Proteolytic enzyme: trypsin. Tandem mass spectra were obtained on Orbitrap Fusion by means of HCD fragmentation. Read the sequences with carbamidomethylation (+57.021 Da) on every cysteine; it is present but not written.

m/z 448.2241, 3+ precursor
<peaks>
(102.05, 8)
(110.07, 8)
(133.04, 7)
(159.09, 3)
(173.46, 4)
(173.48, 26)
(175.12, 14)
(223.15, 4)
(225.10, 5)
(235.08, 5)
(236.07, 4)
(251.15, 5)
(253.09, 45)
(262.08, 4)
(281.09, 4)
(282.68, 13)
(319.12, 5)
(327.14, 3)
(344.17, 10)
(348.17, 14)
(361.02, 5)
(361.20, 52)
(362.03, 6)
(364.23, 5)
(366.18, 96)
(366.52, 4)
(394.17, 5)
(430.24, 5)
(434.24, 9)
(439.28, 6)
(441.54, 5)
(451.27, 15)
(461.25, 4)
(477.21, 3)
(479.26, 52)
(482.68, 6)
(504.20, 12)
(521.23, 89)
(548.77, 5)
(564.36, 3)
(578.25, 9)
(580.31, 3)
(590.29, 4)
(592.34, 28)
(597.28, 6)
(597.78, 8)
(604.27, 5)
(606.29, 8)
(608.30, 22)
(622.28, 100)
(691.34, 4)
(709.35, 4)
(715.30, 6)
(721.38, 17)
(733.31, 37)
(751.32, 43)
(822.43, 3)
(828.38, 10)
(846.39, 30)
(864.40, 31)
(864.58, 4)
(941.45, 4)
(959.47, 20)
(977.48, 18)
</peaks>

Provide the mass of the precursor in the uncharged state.
1341.650 Da, found by subtracting 1.00728 from the m/z and multiplying the difference by 3.

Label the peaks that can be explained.
- y1+ +R, 175.12
- y2+ +W, 361.20
- y3+ +C, 521.23
- y4+ +T, 622.28
- y5+ +E, 751.32
- y6+ +L, 864.40
- y7+ +I, 977.48
- b3+ +IDH, 366.18
- b4+ +I, 479.26
- b5+ +L, 592.34
- b6+ +E, 721.38
- b7+ +T, 822.43
- y2-NH3+, 344.17
- y3-NH3+, 504.20
- y4-H2O+, 604.27
- y5-H2O+, 733.31
- y6-H2O+, 846.39
- y7-H2O+, 959.47
- y8-H2O++, 548.77
- y9-H2O++, 606.29
- b3-H2O+, 348.17
- b4-H2O+, 461.25
- a4+, 451.27
- HI-CO internal, 223.15
- DH-CO internal, 225.10
- HI internal, 251.15
- DH internal, 253.09
- TC internal, 262.08
- HIL internal, 364.23
- imm. E, 102.05
- imm. H, 110.07
- imm. C(cam), 133.04
- imm. W, 159.09

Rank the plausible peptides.
IDHILETCWR
Confidence: very strong, 99%

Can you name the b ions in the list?
b3, b4, b5, b6 and b7.

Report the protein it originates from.
Pyruvate decarboxylase (SJAG_04842, B6K7W8), residues 153 to 162; the same sequence is also encoded elsewhere (other genes: 1).

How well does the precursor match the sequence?
The expected m/z is 448.2239, making the error +0.4 ppm.

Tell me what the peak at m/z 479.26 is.
m/z 479.26 is labelled b4+, which refers to the first 4 residues (IDHI), charge 1+.